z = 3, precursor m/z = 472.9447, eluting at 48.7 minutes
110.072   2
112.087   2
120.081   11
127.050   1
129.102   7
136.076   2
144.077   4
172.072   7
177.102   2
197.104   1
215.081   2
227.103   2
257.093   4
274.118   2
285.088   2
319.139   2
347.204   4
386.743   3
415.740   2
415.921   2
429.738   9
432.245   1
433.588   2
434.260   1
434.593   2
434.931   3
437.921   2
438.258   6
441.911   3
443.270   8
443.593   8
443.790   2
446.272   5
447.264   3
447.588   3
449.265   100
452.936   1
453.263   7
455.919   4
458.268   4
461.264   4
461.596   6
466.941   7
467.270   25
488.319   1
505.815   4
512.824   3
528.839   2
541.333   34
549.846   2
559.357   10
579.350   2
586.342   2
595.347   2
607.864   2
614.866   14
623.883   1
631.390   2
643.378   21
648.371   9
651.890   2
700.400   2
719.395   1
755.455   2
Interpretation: NGFGRIGRLVTRA, firm
Modifications: none
Molecular formula: C61H105N23O16
Precursor mass error: +0.9 ppm
Intensity explained: 44%
Bonds covered: 8 of 12
Neutral mass: 1415.812 Da
Peak labels: y3 (347.204) | y4 (446.272) | y5 (559.357) | y7++ (386.743) | y10++ (549.846) | y11+++ (415.921) | y12++ (651.890) | y12+++ (434.931) | b2 (172.072) | b3 (319.139) | b8++ (429.738) | b11++ (586.342) | y7-NH3 (755.455) | y9-NH3++ (512.824) | y10-NH3++ (541.333) | y11-NH3++ (614.866) | y12-NH3++ (643.378) | a2 (144.077) | prec-H2O+++ (466.941) | prec-NH3+++ (467.270) | immonium R-NH3 (112.087) | immonium F (120.081)

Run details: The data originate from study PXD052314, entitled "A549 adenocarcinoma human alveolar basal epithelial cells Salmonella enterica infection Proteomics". Species in the dataset: Escherichia coli and Homo sapiens. Protease: none. Peptides were fragmented with HCD and the spectra were recorded on Orbitrap Exploris 480.